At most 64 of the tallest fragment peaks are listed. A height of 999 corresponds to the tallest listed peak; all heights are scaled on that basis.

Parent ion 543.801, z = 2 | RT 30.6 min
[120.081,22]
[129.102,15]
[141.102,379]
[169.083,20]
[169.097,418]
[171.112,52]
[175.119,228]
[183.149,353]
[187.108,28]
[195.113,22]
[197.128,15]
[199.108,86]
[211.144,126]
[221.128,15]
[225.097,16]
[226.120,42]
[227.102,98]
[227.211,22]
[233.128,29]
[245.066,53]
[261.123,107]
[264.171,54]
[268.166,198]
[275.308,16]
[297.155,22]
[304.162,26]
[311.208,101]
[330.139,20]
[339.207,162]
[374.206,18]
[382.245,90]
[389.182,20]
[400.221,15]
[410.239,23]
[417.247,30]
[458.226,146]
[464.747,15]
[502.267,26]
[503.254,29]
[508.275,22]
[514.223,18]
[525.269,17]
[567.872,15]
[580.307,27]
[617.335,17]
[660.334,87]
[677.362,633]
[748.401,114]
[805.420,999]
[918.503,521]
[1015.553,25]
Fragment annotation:
* 141.102 = a(2)
* 169.097 = b(2)
* 171.112 = LG internal
* 175.119 = y(1)
* 183.149 = PL-CO internal
* 211.144 = PL internal
* 226.120 = GAP internal
* 233.128 = PY-CO internal
* 261.123 = PY internal
* 264.171 = b(3)-H2O
* 268.166 = PLG internal
* 304.162 = y(2)
* 311.208 = a(4)
* 339.207 = b(4)
* 374.206 = PYI internal
* 382.245 = a(5)
* 389.182 = GAPY internal
* 400.221 = y(3)-NH3
* 410.239 = b(5)
* 417.247 = y(3)
* 503.254 = PYIE internal
* 580.307 = y(4)
* 660.334 = y(5)-NH3
* 677.362 = y(5)
* 748.401 = y(6)
* 805.420 = y(7)
* 918.503 = y(8)
* 1015.553 = y(9)
Leading candidate: APLGAPYIER
Conf.: almost certain, 99%
PTMs: none
Formula: C50H79N13O14
Calculated mass: 1085.5869 Da
Intensity explained: 87%
Bonds covered: 9 of 9
Neutral mass: 1085.587 Da
Peptide ends: one end was not made by the enzyme
Residues the ladder does not order: none

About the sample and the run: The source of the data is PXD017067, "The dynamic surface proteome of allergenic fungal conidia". The sample: material: resting conidia. The protease here was trypsin. MS/MS acquired on Q Exactive.